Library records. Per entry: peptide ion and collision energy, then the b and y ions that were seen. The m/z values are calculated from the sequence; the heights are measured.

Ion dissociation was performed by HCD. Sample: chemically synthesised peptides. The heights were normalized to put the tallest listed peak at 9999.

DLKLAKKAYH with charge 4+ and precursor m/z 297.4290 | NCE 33
156.077;9999 y(1),
259.640;200 y(4)++,
277.501;200 y(7)+++,
319.140;2700 y(2),
323.687;1300 y(5)++,
359.206;2600 y(6)++,
390.177;2600 y(3),
399.266;200 b(7)++,
415.748;1800 y(7)++,
479.795;400 y(8)++,
518.272;2400 y(4),
646.367;800 y(5),
717.404;800 y(6),
830.488;200 y(7)

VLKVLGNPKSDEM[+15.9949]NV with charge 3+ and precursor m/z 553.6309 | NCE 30
118.086;4101 y(1),
213.160;3462 b(2),
232.129;4357 y(2),
341.255;2563 b(3),
362.739;769 b(7)++,
379.165;256 y(3),
440.323;4231 b(4),
553.407;2179 b(5),
576.343;3332 b(11)++,
610.429;1410 b(6),
640.864;9999 b(12)++,
714.382;6537 b(13)++,
723.867;513 y(13)++,
724.472;1922 b(7),
771.403;4101 b(14)++

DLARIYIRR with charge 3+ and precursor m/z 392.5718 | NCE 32
175.119;9999 y(1),
222.656;833 y(3)++,
229.118;2083 b(2),
304.187;833 y(4)++,
331.220;833 y(2),
360.729;2083 y(5)++,
456.257;2083 b(4),
474.299;4166 y(7)++,
501.298;1666 b(8)++,
530.841;416 y(8)++,
569.341;1250 b(5),
607.367;416 y(4),
732.404;1666 b(6),
845.488;416 b(7)

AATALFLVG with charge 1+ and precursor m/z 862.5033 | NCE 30
175.108;800 y(2),
244.129;2700 b(3),
315.166;6401 b(4),
428.250;7299 b(5),
575.319;9999 b(6),
688.403;3000 b(7)

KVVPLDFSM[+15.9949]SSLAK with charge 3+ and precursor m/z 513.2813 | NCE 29
147.113;2300 y(1),
218.150;2800 y(2),
228.171;700 b(2),
326.670;200 y(6)++,
327.239;9701 b(3),
331.234;1000 y(3),
370.186;2300 y(7)++,
418.266;1700 y(4),
424.292;3200 b(4),
443.721;1600 y(8)++,
505.298;6699 y(5),
537.376;2400 b(5),
606.302;3401 y(11)++,
739.365;9999 y(7),
799.471;2700 b(7),
886.434;2900 y(8),
1001.461;3200 y(9),
1114.545;200 y(10)

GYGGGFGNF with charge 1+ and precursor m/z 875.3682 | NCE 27
166.086;500 y(1),
221.092;1000 b(2),
278.114;1400 b(3),
280.129;5698 y(2),
335.135;1899 b(4),
337.151;4199 y(3),
392.156;3300 b(5),
484.219;6899 y(4),
539.225;8900 b(6),
541.241;2800 y(5),
596.246;4599 b(7),
598.262;3401 y(6),
655.283;9999 y(7),
710.289;5400 b(8),
818.347;1000 y(8)

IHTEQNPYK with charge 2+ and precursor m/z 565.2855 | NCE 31
147.113;900 y(1),
251.150;7299 b(2),
310.176;600 y(2),
352.198;700 b(3),
362.175;400 b(6)++,
407.229;3000 y(3),
481.241;200 b(4),
508.743;8598 y(8)++,
521.272;700 y(4),
609.299;200 b(5),
649.330;700 y(5),
723.342;1899 b(6),
778.373;1500 y(6),
820.395;200 b(7),
879.421;9999 y(7),
983.458;200 b(8),
1016.480;400 y(8)

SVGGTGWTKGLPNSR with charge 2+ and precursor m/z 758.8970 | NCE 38
175.119;2199 y(1),
187.108;1999 b(2),
244.129;500 b(3),
262.151;600 y(2),
376.194;400 y(3),
386.227;500 y(7)++,
436.751;400 y(8)++,
473.247;8100 y(4),
529.791;600 y(9)++,
558.301;900 y(10)++,
586.331;1300 y(5),
637.336;500 y(12)++,
643.352;9999 y(6),
665.847;1500 y(13)++,
746.347;400 b(8),
771.447;4599 y(7),
872.495;7597 y(8),
931.463;400 b(10),
1058.574;1899 y(9),
1115.596;3300 y(10),
1216.643;700 y(11),
1273.665;400 y(12),
1330.686;3501 y(13)

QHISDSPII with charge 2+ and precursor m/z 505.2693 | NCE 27
132.102;4699 y(1),
245.186;400 y(2),
266.125;500 b(2),
334.654;900 b(6)++,
342.239;900 y(3),
379.209;800 b(3),
383.180;3501 b(7)++,
581.268;400 b(5),
668.300;9999 b(6),
765.353;600 b(7),
878.437;3798 b(8)

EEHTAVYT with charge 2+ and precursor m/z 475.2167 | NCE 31
120.066;9794 y(1),
259.092;206 b(2),
283.129;5156 y(2),
396.151;3093 b(3),
497.199;3401 b(4),
568.236;9999 b(5),
667.305;9174 b(6),
830.368;721 b(7)

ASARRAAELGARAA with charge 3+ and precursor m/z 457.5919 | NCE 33
159.076;930 b(2),
161.092;1163 y(2),
271.662;1861 b(5)++,
279.672;465 y(6)++,
307.180;465 b(6)++,
342.699;465 b(7)++,
386.215;465 b(4),
388.230;698 y(4),
407.220;3489 b(8)++,
445.252;9999 y(5),
463.762;698 b(9)++,
492.273;2325 b(10)++,
493.281;930 y(10)++,
527.791;2325 b(11)++,
558.336;5349 y(6),
606.850;233 y(12)++,
687.378;1395 y(7),
758.416;930 y(8),
829.453;698 y(9)